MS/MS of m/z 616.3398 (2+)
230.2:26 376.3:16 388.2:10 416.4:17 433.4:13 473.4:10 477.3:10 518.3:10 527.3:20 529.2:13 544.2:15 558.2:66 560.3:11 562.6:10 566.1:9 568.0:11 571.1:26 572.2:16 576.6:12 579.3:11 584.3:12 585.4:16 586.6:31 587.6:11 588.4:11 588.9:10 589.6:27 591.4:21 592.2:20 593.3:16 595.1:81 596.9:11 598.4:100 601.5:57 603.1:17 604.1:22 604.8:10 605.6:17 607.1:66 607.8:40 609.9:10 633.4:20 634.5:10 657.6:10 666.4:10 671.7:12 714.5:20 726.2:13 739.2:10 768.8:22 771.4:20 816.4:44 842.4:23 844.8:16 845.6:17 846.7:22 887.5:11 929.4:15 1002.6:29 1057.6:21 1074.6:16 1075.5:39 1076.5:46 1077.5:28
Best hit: [+229.1629]-WGQLGASQR (high)
Backbone bonds with an ion: 8 of 8
Protein match: Sentrin-specific protease 3 (Senp3, Q9EP97)
Protein's organism: Mus musculus
Precursor neutral mass: 1230.665 Da
Stretches of unproven order: none
Interpreted peaks:
  518.3 y5
  816.4 y8
  416.4 b1
  473.4 b2
  601.5 b3
  714.5 b4
  771.4 b5
  842.4 b6
  929.4 b7
  1057.6 b8
  584.3 b3-17
  388.2 a1
  607.1 prec-18(2+)

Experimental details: This sample is of Mus musculus origin. The sample: strain: embryonic stem cells; material: cells; extract: CAPTURE2.0 biotin pull-down (biotinylated dCas9 with MIR-targeting sgRNAs). Protease used: trypsin. Spectra were acquired by CID fragmentation; the instrument was Orbitrap Eclipse. MS2 resolution: low (0.5 m/z tolerance).